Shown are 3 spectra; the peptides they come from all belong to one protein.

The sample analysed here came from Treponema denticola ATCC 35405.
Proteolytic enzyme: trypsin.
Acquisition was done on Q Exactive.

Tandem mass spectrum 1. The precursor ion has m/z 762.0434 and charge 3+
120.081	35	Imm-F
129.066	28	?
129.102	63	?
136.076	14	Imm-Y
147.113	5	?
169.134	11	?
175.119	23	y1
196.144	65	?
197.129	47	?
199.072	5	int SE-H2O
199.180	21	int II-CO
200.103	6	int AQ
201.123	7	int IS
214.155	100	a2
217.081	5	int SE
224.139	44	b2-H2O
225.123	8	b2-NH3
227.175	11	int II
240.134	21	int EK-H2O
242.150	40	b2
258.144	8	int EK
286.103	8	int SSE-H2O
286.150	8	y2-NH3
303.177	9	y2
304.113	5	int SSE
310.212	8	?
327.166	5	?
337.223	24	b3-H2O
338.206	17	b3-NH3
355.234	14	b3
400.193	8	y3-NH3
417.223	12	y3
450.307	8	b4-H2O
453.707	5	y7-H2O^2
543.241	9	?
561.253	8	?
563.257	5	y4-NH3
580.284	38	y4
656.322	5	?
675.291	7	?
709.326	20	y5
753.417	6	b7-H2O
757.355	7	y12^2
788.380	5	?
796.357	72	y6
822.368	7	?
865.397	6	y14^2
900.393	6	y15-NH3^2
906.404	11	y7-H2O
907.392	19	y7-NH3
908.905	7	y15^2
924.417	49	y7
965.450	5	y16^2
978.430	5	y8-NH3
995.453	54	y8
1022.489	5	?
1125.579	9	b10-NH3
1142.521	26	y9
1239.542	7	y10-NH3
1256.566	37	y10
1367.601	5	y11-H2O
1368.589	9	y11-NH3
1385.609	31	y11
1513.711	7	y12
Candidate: QIIISSEKENFAQSEYNQR
Probability: 99%

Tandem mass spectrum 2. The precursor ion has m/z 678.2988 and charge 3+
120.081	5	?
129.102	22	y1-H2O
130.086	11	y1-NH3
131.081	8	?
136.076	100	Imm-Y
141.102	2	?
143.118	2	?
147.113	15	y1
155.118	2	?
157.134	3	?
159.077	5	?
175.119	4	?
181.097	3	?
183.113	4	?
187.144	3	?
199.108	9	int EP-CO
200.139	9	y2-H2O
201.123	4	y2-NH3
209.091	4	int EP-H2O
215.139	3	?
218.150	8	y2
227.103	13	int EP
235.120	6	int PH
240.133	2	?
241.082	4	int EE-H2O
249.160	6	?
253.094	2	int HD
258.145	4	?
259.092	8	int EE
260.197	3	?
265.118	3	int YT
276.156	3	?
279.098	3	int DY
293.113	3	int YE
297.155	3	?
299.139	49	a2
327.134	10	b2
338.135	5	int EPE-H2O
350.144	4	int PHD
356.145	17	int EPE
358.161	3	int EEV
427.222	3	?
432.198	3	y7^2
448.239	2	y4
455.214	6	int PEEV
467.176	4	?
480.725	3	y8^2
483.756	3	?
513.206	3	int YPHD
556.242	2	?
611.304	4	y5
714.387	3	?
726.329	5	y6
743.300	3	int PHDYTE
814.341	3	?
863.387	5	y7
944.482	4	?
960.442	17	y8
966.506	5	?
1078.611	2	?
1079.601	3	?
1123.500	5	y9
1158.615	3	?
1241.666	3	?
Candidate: YYEPEEVYPHDYTEAK
Probability: 99%

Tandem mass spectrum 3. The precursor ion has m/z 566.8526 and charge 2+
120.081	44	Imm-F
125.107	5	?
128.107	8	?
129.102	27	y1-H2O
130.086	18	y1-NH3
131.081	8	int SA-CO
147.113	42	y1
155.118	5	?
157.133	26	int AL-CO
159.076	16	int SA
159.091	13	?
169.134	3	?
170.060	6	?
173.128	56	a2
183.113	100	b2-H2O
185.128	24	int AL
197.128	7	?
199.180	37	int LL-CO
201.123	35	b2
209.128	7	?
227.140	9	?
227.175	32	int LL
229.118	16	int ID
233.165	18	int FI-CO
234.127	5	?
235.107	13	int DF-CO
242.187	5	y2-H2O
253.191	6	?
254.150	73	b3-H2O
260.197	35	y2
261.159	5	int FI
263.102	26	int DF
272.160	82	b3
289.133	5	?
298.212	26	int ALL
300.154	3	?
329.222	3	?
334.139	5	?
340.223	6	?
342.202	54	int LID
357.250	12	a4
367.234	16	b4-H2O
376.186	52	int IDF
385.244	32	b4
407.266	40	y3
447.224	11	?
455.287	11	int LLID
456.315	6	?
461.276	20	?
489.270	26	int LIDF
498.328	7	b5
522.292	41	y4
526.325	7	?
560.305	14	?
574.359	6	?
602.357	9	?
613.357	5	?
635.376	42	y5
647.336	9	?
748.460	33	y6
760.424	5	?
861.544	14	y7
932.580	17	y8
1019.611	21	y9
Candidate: ISALLIDFIK
Probability: 99%

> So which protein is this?
GGDEF domain protein (TDE_1456, Q73MQ2).

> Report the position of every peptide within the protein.
QIIISSEKENFAQSEYNQR (49-67), YYEPEEVYPHDYTEAK (214-229), ISALLIDFIK (364-373).

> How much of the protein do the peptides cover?
45 of the 475 residues, or 9%.